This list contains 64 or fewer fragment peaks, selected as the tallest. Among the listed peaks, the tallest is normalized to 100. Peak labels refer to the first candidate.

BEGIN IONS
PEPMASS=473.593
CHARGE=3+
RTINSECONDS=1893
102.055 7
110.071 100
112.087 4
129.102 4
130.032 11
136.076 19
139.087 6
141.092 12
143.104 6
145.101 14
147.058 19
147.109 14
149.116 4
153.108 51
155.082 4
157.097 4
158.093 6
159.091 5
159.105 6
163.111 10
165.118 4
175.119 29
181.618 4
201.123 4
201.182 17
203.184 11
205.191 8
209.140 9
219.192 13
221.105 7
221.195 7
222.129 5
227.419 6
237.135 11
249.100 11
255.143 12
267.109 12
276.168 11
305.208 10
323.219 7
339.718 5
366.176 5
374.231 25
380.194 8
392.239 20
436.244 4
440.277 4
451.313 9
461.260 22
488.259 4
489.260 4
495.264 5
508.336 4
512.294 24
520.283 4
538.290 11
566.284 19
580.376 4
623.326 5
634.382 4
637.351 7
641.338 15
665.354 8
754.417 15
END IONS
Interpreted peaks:
y1 +R	175.119
y2 +T	276.168
y4 +HV	512.294
y5 +E	641.338
y6 +L	754.417
b1 +[iTRAQ8plex]-S	392.239
b2 +C[Propionamide]	566.284
b3 +V	665.354
y1-NH3	158.093
y4-NH3	495.264
y5-H2O	623.326
a2	538.290
internal-EHV	366.176
internal-LEH	380.194
imm(E)	102.055
imm(H)	110.071
imm(R-NH3)	112.087
First choice: [iTRAQ8plex]-SC[Propionamide]VLEHVTR, probable
Modifications: an iTRAQ 8-plex tag on the N-terminus and propionamide on C2
Bonds covered: 7 of 8

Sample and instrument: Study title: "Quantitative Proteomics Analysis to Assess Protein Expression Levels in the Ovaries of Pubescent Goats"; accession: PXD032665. The sample was sourced from Capra hircus. Protein digestion was performed with trypsin. The measurements were made on Q Exactive HF.